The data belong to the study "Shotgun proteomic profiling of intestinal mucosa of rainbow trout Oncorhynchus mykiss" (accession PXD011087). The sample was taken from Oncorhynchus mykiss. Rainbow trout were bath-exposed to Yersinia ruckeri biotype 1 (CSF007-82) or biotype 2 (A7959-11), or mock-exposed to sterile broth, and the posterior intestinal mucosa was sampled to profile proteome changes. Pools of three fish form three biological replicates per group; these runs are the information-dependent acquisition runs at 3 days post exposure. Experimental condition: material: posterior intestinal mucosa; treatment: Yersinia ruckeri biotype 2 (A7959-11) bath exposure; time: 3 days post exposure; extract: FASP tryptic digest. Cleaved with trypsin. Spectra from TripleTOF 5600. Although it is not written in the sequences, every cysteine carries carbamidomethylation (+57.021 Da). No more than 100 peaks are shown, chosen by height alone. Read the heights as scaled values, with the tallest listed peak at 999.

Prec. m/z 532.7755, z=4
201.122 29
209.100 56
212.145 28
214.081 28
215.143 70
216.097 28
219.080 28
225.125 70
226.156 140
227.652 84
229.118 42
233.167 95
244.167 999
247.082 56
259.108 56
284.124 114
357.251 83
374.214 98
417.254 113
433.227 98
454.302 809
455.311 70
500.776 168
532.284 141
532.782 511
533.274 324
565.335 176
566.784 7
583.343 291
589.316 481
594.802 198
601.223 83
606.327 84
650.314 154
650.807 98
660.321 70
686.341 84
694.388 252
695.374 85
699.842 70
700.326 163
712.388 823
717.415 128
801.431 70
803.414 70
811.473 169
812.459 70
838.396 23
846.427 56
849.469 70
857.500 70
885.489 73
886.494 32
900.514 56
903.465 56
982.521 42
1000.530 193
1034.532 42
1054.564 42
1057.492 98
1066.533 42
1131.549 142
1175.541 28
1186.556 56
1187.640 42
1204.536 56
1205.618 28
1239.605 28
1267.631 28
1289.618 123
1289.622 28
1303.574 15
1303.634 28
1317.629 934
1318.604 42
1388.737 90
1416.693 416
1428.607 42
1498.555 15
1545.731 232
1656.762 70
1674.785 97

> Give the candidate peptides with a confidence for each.
IFRGDKPADMGEVEEPLPK (0.99)

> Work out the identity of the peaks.
244.167 = y2, 357.251 = y3, 454.302 = y4, 227.652 = y4++, 583.343 = y5, 712.388 = y6, 417.254 = b3, 589.316 = b5, 717.415 = b6, 885.489 = b8, 1000.530 = b9, 1131.549 = b10, 594.802 = b11++, 1317.629 = b12, 1416.693 = b13, 1545.731 = b14, 1674.785 = b15, 226.156 = y2-H2O, 565.335 = y5-H2O, 694.388 = y6-H2O, 695.374 = y6-NH3, 982.521 = b9-H2O, 650.314 = b12-H2O++, 650.807 = b12-NH3++, 699.842 = b13-H2O++, 700.326 = b13-NH3++, 1656.762 = b15-H2O, 233.167 = a2, 857.500 = a8, 201.122 = int(EV-CO), 229.118 = int(EV), 284.124 = int(PAD), 886.494 = b8 iso1